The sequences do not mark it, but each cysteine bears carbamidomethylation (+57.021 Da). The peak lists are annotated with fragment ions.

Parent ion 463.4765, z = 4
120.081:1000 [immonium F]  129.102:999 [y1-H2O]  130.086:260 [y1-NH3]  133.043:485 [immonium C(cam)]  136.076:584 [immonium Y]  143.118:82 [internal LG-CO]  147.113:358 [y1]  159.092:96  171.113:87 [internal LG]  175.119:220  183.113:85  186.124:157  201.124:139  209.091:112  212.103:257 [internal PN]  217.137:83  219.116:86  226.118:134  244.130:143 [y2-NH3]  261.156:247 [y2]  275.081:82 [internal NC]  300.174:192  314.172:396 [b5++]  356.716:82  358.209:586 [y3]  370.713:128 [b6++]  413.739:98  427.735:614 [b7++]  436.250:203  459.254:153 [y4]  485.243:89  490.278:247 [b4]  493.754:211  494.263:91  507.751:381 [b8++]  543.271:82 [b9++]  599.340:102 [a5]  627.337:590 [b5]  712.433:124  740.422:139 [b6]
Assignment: RYLGHINCACFTPNK (prob. 99%)
Mods: only the fixed ones
Chemical formula: C80H123N25O22S2
Intensity explained: 78%
Bond coverage: 10 of 14
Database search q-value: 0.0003
Protein match: (R)-2-hydroxyglutaryl-CoA dehydratase, beta subunit, putative (TDE_0389, Q73QQ4)
Location: 324-338
Species: Treponema denticola
Neutral mass: 1849.877 Da
Order not fixed by the main ion series: R1-G4, C10-F11

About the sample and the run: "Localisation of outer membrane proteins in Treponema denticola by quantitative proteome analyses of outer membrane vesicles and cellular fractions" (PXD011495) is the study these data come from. The sample comes from Treponema denticola ATCC 35405. Enzyme used for proteolysis: trypsin. Which instrument and fragmentation? Q Exactive and HCD.